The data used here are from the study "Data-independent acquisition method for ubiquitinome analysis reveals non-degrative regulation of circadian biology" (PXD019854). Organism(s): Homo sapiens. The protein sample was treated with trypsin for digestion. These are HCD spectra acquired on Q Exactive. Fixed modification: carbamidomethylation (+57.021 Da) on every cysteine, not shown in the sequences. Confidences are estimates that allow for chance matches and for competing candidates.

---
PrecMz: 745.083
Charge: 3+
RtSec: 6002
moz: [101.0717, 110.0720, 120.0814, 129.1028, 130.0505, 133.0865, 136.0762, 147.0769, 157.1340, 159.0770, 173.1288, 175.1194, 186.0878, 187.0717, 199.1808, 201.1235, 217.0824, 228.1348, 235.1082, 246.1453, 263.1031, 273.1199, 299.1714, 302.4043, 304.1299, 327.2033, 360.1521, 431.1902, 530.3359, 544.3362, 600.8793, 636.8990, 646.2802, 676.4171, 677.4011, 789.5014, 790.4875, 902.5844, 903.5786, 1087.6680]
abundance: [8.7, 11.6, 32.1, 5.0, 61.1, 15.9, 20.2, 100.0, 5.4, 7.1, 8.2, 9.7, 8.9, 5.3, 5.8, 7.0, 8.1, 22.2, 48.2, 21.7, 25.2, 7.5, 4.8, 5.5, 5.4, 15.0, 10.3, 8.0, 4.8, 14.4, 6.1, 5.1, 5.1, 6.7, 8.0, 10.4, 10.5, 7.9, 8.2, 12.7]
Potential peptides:
  INVIVHLLGQLAAGSAASSNAVQ: 90%
Modifications: none
Matched intensity: 57%
Cleavages seen: 9 of 22
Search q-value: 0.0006
Protein match: Erythroid differentiation-related factor 1 (EDRF1, Q3B7T1)
Taxon: Homo sapiens
Precursor neutral mass: 2232.227 Da
Order not shown by the fragments: I1-N2, I4-H6, G9-Q10, A12-A21
Ion assignments:
147.0769 y1+
130.0505 y1-NH3+
228.1348 b2+
246.1453 y2+
327.2033 b3+
544.3362 b10++
1087.6680 b10+
110.0720 Imm-H
789.5014 b7+
360.1521 internal ASSN
186.0878 internal GQ
101.0717 Imm-Q
902.5844 b8+
273.1199 internal SNA
159.0770 internal SA
676.4171 b6+
600.8793 b11++
299.1714 y3-H2O+